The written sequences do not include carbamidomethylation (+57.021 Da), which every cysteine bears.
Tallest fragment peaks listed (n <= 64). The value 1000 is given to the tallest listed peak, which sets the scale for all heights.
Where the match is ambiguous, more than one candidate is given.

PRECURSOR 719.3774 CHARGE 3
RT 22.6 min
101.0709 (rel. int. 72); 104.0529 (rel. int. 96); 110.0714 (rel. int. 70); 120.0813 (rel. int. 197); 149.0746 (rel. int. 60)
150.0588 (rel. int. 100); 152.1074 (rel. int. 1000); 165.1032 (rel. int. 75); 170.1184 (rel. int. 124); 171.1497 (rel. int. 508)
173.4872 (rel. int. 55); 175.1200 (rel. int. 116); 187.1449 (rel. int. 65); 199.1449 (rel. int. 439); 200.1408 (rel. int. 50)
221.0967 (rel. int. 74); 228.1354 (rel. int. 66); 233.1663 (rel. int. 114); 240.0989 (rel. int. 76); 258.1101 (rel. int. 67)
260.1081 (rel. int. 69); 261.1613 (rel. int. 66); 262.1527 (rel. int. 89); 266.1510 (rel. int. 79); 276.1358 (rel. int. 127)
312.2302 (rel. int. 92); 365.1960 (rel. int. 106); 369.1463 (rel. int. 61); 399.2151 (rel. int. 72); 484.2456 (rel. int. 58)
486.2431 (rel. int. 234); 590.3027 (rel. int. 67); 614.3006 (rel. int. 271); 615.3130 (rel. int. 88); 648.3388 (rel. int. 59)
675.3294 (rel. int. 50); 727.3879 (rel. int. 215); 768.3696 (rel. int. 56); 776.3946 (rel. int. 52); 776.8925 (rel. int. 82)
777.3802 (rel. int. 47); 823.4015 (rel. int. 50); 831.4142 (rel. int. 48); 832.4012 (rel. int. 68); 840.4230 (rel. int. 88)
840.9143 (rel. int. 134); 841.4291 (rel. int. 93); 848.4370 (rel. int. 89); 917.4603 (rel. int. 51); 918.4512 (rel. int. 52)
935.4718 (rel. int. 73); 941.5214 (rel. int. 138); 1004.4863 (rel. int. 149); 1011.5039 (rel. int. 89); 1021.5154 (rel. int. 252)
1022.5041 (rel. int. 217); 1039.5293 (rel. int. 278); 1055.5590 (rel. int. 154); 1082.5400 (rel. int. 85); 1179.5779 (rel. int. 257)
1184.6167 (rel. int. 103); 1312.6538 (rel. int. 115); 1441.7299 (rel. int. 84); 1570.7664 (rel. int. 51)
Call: VVIFQQEQENK[hydroxyisobutyryl]IQSHSR, 0.90
Mods: hydroxyisobutyrylation on K11
Molecular formula: C93H150N28O31
Precursor error: +3.8 ppm
Bonds covered: 13 of 16
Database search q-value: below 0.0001
Organism: Mus musculus
Measured neutral mass: 2155.110 Da
Order not fixed by the main ion series: F4-Q6
Annotated peaks: immonium Q 101.07 | immonium H 110.07 | immonium F 120.08 | a2 171.15 | y1 175.12 | b2 199.14 | y2 262.15 | b3 312.23 | y3 399.22 | y4 486.24 | y5 614.30 | y6 727.39 | y12-H2O 2+ 776.39 | y12-H2O 2+ 13C 776.89 | y13-H2O 2+ 840.42 | y13-NH3 2+ 840.91 | y7 941.52 | y8 1055.56 | y9 1184.62 | y10 1312.65 | y11 1441.73

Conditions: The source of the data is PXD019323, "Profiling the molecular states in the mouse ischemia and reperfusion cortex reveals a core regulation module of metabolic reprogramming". The sample material stems from Mus musculus. For digestion, trypsin was used. How were the spectra acquired? On Q Exactive Plus, using HCD.